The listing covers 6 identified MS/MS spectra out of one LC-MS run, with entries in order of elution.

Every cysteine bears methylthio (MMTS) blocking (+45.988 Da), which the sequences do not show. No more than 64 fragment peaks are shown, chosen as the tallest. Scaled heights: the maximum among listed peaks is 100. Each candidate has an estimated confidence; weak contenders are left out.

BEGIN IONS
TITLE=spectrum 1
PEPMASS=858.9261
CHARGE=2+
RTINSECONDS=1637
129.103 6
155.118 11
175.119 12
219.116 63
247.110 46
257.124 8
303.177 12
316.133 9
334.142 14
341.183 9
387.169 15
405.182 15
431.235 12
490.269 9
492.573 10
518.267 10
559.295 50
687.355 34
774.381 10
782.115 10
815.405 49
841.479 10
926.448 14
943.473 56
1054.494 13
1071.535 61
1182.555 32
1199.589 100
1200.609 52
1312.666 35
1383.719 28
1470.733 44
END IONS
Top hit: M[Oxidation]VSALQQQQQQQQR
Conf.: secure
Precursor mass error: +0.2 ppm; Source protein: Trinucleotide repeat-containing gene 6B protein (TNRC6B, Q9UPQ9); Protein's organism: Homo sapiens
Peak assignments: {"y1": 175.12, "y2": 303.18, "y3": 431.24, "y4": 559.30, "y5": 687.36, "y6": 815.41, "y7": 943.47, "y8": 1071.54, "y9": 1199.59, "y10": 1312.67, "y11": 1383.72, "y12": 1470.73, "b2": 247.11, "b3": 334.14, "b4": 405.18, "b5": 518.27, "b7": 774.38, "y7-NH3": 926.45, "y8-NH3": 1054.49, "y9-NH3": 1182.56, "b3-H2O": 316.13, "b4-CH4SO": 341.18, "b4-H2O": 387.17, "a2": 219.12, "a5": 490.27, "int. QQ": 257.12}

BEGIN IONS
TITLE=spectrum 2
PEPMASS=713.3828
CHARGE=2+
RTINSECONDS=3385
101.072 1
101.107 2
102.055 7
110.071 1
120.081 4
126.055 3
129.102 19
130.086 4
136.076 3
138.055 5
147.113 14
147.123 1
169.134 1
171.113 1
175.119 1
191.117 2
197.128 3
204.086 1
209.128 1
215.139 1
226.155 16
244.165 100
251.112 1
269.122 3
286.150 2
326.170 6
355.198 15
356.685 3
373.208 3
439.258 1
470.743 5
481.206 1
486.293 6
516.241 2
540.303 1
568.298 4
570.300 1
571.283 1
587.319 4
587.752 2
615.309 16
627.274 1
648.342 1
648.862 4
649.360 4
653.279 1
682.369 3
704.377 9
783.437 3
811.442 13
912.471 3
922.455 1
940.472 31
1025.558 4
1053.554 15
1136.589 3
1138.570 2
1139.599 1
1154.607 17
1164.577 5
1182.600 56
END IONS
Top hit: ERETVPVELEPK
Conf.: secure
Precursor mass error: -0.0 ppm; Source protein: OTU domain-containing protein 4 (OTUD4, Q01804); Protein's organism: Homo sapiens
Peak assignments: {"y1": 147.11, "y2": 244.17, "y3": 373.21, "y4": 486.29, "y11++": 648.86, "b2": 286.15, "b4": 516.24, "b5": 615.31, "b6++": 356.69, "b8": 940.47, "b8++": 470.74, "b9": 1053.55, "b10": 1182.60, "y1-H2O": 129.10, "y1-NH3": 130.09, "y2-H2O": 226.16, "y3-H2O": 355.20, "b2-NH3": 269.12, "b8-H2O": 922.46, "a1": 102.06, "a5": 587.32, "a8": 912.47, "a9": 1025.56, "a10": 1154.61, "prec-H2O++": 704.38, "int. VP-CO": 169.13, "int. VP": 197.13, "int. PVE": 326.17, "int. PVEL": 439.26, "int. PVELE": 568.30, "immonium K": 101.11, "y11++ isotope": 649.36}

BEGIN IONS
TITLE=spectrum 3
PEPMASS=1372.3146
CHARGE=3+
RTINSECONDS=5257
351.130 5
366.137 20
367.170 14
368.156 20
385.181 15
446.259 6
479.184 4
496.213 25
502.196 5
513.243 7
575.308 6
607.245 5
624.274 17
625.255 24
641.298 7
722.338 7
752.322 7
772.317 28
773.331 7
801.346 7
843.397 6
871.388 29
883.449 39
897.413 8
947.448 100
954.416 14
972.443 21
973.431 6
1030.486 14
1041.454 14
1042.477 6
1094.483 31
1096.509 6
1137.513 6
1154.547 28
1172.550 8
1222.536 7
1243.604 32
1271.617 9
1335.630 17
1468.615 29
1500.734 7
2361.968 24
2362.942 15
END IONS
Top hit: TQHEEFVTSLAQQQQQQQQQQQQLQM[Oxidation]PQM[Oxidation]EAEVK
Conf.: probable
Precursor mass error: +2.4 ppm; Source protein: Calcium homeostasis endoplasmic reticulum protein (CHERP, Q8IWX8); Protein's organism: Homo sapiens
Peak assignments: {"y4": 446.26, "y5": 575.31, "y6": 722.34, "y8": 947.45, "y9": 1094.48, "y10": 1222.54, "y11": 1335.63, "b3": 367.17, "b4": 496.21, "b5": 625.26, "b6": 772.32, "b7": 871.39, "b8": 972.44, "b10": 1172.55, "b11": 1243.60, "y8-CH4SO": 883.45, "y9-CH4SO": 1030.49, "y11-CH4SO": 1271.62, "b4-NH3": 479.18, "b5-H2O": 607.25, "b8-H2O": 954.42, "b9-H2O": 1041.45, "b10-H2O": 1154.55, "a7": 843.40, "int. QQQ": 385.18, "int. PQM[Oxidation]E": 502.20, "int. QQQQ": 513.24}

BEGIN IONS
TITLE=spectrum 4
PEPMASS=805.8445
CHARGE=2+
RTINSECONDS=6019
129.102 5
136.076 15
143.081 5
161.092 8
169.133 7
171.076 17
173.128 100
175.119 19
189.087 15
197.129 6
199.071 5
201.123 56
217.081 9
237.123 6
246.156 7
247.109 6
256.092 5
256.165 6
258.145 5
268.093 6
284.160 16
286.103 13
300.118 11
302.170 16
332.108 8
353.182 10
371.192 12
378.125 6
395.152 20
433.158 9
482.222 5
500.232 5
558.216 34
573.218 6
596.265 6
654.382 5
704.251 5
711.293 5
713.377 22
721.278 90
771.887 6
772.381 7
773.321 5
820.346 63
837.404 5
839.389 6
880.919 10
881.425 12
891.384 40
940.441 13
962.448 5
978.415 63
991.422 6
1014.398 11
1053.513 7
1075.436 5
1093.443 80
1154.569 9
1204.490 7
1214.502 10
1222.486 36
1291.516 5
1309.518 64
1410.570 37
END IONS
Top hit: SLTSEDSAVYYCAR
Conf.: secure
Precursor mass error: -0.5 ppm
Peak assignments: {"y1": 175.12, "y2": 246.16, "y3": 395.15, "y4": 558.22, "y5": 721.28, "y6": 820.35, "y7": 891.38, "y8": 978.42, "y9": 1093.44, "y10": 1222.49, "y11": 1309.52, "y12": 1410.57, "b2": 201.12, "b3": 302.17, "y3-NH3": 378.13, "y5-NH3": 704.25, "y9-H2O": 1075.44, "y11-H2O": 1291.52, "b3-H2O": 284.16, "b4-H2O": 371.19, "b5-H2O": 500.23, "a2": 173.13, "int. TS-CO": 161.09, "int. TS-H2O": 171.08, "int. TS": 189.09, "int. SE-H2O": 199.07, "int. SE": 217.08, "int. SAV": 258.15, "int. SED": 332.11, "int. TSED": 433.16, "immonium Y": 136.08}

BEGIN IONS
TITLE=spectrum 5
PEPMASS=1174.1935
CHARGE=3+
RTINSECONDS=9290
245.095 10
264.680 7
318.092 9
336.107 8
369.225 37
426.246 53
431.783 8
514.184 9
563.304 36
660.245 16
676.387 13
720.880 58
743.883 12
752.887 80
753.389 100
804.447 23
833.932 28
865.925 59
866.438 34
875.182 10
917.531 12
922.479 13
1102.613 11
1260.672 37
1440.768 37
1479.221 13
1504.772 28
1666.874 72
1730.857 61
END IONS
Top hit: VDSDDQWGEYSCVFLPEPM[Oxidation]GTANIQLHGPPR
Conf.: probable
Precursor mass error: +1.5 ppm; Source protein: Basigin (BSG, P35613); Protein's organism: Homo sapiens
Peak assignments: {"y3": 369.23, "y4": 426.25, "y5": 563.30, "y6": 676.39, "y7": 804.45, "y8": 917.53, "y10": 1102.61, "y12": 1260.67, "y14": 1504.77, "y14++": 752.89, "y16": 1730.86, "y16++": 865.93, "y17++": 922.48, "b6": 660.25, "y14-CH4SO": 1440.77, "y14-H2O++": 743.88, "y16-CH4SO": 1666.87, "y16-CH4SO++": 833.93, "b5-H2O": 514.18, "int. PM[Oxidation]": 245.10, "int. DSD": 318.09, "int. SCV": 336.11, "y14++ isotope": 753.39}

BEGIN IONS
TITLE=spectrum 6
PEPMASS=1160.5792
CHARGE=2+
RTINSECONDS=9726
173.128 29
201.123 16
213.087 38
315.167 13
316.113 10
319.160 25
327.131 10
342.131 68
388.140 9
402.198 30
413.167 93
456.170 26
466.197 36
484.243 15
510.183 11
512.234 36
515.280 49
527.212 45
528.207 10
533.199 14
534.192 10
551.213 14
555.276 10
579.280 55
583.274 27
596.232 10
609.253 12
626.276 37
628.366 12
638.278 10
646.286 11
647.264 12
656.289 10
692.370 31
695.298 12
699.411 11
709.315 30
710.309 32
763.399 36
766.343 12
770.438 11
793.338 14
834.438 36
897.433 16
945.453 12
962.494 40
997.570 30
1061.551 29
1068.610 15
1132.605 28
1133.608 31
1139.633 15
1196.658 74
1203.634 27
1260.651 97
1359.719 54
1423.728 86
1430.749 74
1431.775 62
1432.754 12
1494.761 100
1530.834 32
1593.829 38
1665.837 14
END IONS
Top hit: SINPDEAVAYGAAVQAAILM[Oxidation]GDK
Conf.: secure
Precursor mass error: +0.9 ppm
Peak assignments: {"y3": 319.16, "y4": 466.20, "y5": 579.28, "y6": 692.37, "y7": 763.40, "y8": 834.44, "y9": 962.49, "y10": 1061.55, "y11": 1132.61, "y12": 1203.63, "y13": 1260.65, "y14": 1423.73, "y15": 1494.76, "y16": 1593.83, "b2": 201.12, "b3": 315.17, "b6": 656.29, "b9": 897.43, "y4-CH4SO": 402.20, "y5-CH4SO": 515.28, "y6-CH4SO": 628.37, "y8-CH4SO": 770.44, "y10-CH4SO": 997.57, "y11-CH4SO": 1068.61, "y13-CH4SO": 1196.66, "y14-CH4SO": 1359.72, "b6-H2O": 638.28, "b7-H2O": 709.32, "b7-NH3": 710.31, "a2": 173.13, "int. PD": 213.09, "int. DEA": 316.11, "int. NPD": 327.13, "int. PDE": 342.13, "int. PDEA": 413.17, "int. NPDE": 456.17, "int. PDEAV": 512.23, "int. PDEAVA": 583.27, "y11 isotope": 1133.61}

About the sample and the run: Organism: Homo sapiens. The sample: strain: HEK293T; material: cells (anti-FLAG immunoprecipitate); treatment: empty vector control; time: 48 h after transfection; extract: glycine eluate, trypsin digest. The digest was prepared with trypsin. Instrument and fragmentation method: Q Exactive, HCD.